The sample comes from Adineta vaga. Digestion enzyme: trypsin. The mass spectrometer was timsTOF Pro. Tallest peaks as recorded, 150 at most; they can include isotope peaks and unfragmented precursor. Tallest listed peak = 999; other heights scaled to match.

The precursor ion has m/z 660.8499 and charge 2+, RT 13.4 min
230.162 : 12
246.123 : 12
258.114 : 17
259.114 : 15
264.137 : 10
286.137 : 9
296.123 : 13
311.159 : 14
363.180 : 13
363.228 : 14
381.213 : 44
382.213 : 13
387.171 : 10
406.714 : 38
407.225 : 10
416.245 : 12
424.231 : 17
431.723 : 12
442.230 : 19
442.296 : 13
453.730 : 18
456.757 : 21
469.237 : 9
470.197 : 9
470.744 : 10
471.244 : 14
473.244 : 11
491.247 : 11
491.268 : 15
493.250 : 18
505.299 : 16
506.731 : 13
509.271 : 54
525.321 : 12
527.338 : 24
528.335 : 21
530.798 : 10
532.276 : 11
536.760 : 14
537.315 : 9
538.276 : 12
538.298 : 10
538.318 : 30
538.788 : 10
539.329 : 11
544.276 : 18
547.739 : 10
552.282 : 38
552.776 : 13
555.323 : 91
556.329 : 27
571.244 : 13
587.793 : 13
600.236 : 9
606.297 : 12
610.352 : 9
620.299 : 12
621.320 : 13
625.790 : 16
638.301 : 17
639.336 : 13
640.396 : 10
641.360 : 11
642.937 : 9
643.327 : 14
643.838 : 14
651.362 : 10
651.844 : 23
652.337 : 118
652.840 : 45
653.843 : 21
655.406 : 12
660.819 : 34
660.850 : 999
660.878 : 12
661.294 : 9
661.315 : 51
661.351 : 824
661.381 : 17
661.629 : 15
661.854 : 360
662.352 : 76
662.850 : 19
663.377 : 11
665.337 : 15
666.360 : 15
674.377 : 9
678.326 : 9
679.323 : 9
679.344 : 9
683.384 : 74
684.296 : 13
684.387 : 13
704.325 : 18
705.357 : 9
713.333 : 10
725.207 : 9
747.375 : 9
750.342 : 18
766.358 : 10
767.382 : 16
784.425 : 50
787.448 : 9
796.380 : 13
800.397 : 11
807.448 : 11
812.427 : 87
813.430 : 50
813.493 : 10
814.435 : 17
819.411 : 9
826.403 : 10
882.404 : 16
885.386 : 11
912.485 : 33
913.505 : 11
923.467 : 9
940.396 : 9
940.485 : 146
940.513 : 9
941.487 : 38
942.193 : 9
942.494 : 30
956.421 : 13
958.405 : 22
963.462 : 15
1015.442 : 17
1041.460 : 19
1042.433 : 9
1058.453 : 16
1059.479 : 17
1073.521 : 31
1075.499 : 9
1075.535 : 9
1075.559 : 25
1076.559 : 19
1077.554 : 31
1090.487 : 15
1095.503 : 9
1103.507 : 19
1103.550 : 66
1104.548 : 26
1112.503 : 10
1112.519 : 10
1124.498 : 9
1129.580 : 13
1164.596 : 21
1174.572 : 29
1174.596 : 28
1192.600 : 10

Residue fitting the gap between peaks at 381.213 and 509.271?
Gap: 128.058 | Match: glutamine (Q) | Residue mass: 128.059

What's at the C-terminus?
K, that is, lysine.

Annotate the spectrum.
y3+ +YAK = 381.213, y4+ +Q = 509.271, y6+ +QE = 766.358, y9++ +PSI = 532.276, y10+ +T = 1164.596, b5+ = 555.323, b6+ +Q = 683.384, b7+ +E = 812.427, b7++ = 406.714, b8+ +Q = 940.485, b8++ = 470.744, b9+ +Y = 1103.550, b9++ = 552.282, b10+ +A = 1174.596, b10++ = 587.793, y5-H2O+ = 620.299, y7-NH3++ = 431.723, b4-H2O+ = 424.231, b5-H2O+ = 537.315, b5-NH3+ = 538.298, b6-NH3+ = 666.360, b8-NH3+ = 923.467, a2+ = 230.162, a8+ = 912.485, a9+ = 1075.559, precursor-H2O++ = 651.844, precursor-NH3++ = 652.337, precursor++ = 660.850, y3+ isotope = 382.213, b5+ isotope = 556.329, precursor-NH3++ isotope = 652.840, b6+ isotope = 684.387, b7+ isotope = 813.430, b7+ 2nd isotope = 814.435, b8+ isotope = 941.487, b8+ 2nd isotope = 942.494, a9+ isotope = 1076.559, b9+ isotope = 1104.548

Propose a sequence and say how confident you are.
RTPSIQEQYAK
Estimated confidence: 99%